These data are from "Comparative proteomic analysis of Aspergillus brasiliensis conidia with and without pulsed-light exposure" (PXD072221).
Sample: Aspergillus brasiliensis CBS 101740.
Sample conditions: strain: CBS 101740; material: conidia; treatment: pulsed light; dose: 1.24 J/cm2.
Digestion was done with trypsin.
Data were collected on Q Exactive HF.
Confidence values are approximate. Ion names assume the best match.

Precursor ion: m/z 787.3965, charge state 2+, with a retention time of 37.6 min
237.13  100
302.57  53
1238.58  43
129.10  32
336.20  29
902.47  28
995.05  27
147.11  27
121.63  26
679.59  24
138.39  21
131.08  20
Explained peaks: 147.11 is y(1) +K, 1238.58 is y(11), 237.13 is b(2) +VH, 336.20 is b(3) +V, 129.10 is y(1)-H2O
Top candidate: VHVTQEDFDLATAK
Chance of being right: 60%